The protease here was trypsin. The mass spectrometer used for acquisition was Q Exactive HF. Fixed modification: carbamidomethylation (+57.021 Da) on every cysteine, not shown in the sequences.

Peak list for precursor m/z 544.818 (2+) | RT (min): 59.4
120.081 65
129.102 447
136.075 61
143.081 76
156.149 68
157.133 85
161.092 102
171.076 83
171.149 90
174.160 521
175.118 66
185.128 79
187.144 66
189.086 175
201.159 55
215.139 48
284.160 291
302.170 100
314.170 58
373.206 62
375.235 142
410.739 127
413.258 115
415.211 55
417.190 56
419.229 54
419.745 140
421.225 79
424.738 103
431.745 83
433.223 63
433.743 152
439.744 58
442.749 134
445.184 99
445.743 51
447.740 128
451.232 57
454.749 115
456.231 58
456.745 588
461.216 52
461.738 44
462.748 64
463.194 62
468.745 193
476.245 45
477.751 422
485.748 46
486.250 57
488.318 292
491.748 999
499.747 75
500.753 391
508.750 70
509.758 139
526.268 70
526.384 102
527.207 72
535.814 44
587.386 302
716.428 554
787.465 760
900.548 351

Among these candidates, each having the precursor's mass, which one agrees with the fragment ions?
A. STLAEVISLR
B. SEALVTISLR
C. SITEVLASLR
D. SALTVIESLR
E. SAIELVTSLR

A, which is STLAEVISLR.

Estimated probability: 0.99
Marked peaks: {"a2": 161.09, "b2-H2O": 171.08, "y1": 175.12, "b2": 189.09, "b3-H2O": 284.16, "b3": 302.17, "int LAE": 314.17, "b4": 373.21, "y3": 375.24, "y4": 488.32, "p-H2O^2+": 535.81, "y5": 587.39, "y6": 716.43, "y7": 787.47, "y8": 900.55}